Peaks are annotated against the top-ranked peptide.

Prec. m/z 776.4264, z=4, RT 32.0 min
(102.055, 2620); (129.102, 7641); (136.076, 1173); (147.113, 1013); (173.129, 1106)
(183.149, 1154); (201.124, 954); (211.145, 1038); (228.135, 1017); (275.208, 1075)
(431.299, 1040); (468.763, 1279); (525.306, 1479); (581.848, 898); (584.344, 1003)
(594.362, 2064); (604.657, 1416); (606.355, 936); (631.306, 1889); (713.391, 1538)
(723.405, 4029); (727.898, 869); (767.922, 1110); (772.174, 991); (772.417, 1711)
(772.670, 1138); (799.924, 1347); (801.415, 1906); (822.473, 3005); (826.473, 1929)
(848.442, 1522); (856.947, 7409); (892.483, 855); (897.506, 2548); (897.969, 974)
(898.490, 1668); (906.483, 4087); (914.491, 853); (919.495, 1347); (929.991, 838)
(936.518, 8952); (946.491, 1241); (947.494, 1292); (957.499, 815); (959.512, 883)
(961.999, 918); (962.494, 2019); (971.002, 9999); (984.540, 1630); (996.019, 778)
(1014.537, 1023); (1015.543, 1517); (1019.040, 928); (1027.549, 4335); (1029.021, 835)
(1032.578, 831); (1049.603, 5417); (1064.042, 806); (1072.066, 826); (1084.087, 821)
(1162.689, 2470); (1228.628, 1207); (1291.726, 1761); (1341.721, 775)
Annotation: y1 +K at 147.113 | y2 +K at 275.208 | y4 +GV at 431.299 | y5 +Y at 594.362 | y6 +E at 723.405 | y7 +V at 822.473 | y8 +N at 936.518 | y8++ at 468.763 | y9 +I at 1049.603 | y9++ at 525.306 | y10 +I at 1162.689 | y10++ at 581.848 | y11 +E at 1291.726 | y17++ at 946.491 | y18++ +V at 996.019 | b5 at 584.344 | b6 +E at 713.391 | b7 +L at 826.473 | b8 +A at 897.506 | b9 +S at 984.540 | b11++ +KV at 606.355 | b13++ +NE at 727.898 | b15++ +SG at 799.924 | b16++ +N at 856.947 | b17++ +V at 906.483 | b17+++ at 604.657 | b18++ +E at 971.002 | b19++ +I at 1027.549 | b20++ +I at 1084.087 | y1-H2O at 129.102 | y8-NH3 at 919.495 | y9-NH3 at 1032.578 | b2-NH3 at 211.145 | b16-NH3++ at 848.442 | b17-NH3++ at 897.969 | b18-H2O++ at 961.999 | b18-NH3++ at 962.494 | b19-NH3++ at 1019.040 | prec-NH3++++ at 772.174 | int(NL) at 228.135 | Imm-E at 102.055 | Imm-Y at 136.076
Best candidate: KVNLEELASKVNESGNVEIINVEYGVKK
Assignment confidence: almost certain, 99%
Mass error: +5.0 ppm; From protein: tRNA pseudouridine synthase Pus10 (pus10, Q6M124); Protein positions: 314-341; Residues whose order the peaks leave open: K1-E5, N12-E13, S14-G15, G25-V26

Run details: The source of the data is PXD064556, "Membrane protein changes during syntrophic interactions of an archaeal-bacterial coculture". Species listed for the study: Nitratidesulfovibrio vulgaris str. Hildenborough and Methanococcus maripaludis S2. Recorded for this sample: treatment: monoculture; material: whole cells; medium: CCMA medium, anaerobic, 37 °C; time: stationary phase. Proteolysis was carried out with trypsin. Peptides were fragmented with HCD and the spectra were recorded on Orbitrap Exploris 480.